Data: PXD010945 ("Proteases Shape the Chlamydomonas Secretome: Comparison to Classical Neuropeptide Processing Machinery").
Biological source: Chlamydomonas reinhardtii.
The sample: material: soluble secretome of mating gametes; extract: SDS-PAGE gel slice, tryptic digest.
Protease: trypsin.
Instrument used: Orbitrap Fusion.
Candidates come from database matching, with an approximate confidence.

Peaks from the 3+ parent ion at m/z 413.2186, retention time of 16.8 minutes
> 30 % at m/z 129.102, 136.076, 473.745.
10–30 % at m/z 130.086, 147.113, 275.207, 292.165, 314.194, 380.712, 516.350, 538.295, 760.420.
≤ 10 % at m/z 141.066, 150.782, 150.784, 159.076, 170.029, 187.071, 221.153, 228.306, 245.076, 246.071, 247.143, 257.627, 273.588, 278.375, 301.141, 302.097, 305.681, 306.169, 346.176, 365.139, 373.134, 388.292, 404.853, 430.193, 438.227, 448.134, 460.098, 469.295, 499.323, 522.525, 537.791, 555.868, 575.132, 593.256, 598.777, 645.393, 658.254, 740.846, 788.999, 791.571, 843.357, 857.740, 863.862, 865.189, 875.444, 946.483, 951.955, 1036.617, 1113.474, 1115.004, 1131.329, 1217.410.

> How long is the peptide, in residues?
10 residues.

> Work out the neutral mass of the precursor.
1236.634 Da, found by subtracting 1.00728 from the m/z and multiplying the difference by 3.

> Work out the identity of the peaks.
{"y1-H2O": 129.102, "y1-NH3": 130.086, "imm Y": 136.076, "y1": 147.113, "internal-AD-CO": 159.076, "internal-AD": 187.071, "internal-DE": 245.076, "y2": 275.207, "b2": 292.165, "internal-ADD": 302.097, "y5-H2O++": 314.194, "b3-NH3": 346.176, "internal-DEQ": 373.134, "y6++": 380.712, "y3": 388.292, "internal-KADD": 430.193, "y7++": 438.227, "y8++": 473.745, "y4-NH3": 499.323, "y4": 516.350, "y9++": 537.791, "b5": 593.256, "y5": 645.393, "y6": 760.420, "y7": 875.444, "y8": 946.483}

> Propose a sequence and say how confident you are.
YKADDEQLKK (prob. 99%)

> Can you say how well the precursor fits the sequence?
Calculated m/z: 413.2189; error: -0.8 ppm.

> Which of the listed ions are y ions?
y1, y2, y3, y4, y5, y6, y7, y8 and y9.

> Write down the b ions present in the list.
b2 and b5.